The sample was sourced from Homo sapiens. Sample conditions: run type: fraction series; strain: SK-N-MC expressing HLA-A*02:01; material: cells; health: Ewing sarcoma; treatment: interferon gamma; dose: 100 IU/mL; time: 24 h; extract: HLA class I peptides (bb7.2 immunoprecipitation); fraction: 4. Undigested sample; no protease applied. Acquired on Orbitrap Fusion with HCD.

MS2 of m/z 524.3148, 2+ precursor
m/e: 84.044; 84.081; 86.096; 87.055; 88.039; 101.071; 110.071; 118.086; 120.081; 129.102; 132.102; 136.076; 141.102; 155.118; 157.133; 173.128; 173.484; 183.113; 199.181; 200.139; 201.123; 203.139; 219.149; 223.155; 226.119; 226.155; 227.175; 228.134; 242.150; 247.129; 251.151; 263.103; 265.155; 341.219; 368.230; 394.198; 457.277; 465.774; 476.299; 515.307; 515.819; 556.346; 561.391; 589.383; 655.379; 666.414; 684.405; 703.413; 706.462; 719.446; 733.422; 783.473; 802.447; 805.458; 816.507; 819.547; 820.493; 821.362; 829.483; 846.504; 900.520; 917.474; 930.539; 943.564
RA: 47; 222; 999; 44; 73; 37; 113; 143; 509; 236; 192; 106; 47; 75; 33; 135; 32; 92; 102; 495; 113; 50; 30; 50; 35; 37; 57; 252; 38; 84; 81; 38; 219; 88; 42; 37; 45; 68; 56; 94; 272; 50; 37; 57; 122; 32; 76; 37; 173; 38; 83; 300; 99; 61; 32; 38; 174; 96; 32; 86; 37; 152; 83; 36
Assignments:
m/z 118.086: y1 +V
m/z 265.155: y2 +F
m/z 719.446: y6
m/z 820.493: y7 +T
m/z 228.134: b2 +NL
m/z 684.405: b6
m/z 783.473: b7 +V
m/z 930.539: b8 +F
m/z 465.774: b8^2
m/z 87.055: a1
m/z 200.139: a2
m/z 515.307: parent-H2O^2
m/z 457.277: internal LTNK
m/z 84.081: imm. K-NH3
m/z 86.096: imm. L/I
m/z 120.081: imm. F
Peptide: NLTNKIVFV
Estimated probability: 95%
Other candidates: nothing close
PTMs: none; Formula: C49H82N12O13; Precursor error: +2.5 ppm; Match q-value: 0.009; Protein: Inositol 1,4,5-trisphosphate-gated calcium channel ITPR3 (ITPR3, Q14573); Residues: 2289-2297; Precursor neutral mass: 1046.615 Da; Residues whose order the peaks leave open: N1-L2, N4-I6
Looks chimeric with: KIQEGVFDI, charge 2, m/z 524.79; its peaks: y1 132.102, y2 247.129, y3 394.198, b6 655.379, b7 802.447, b8 917.474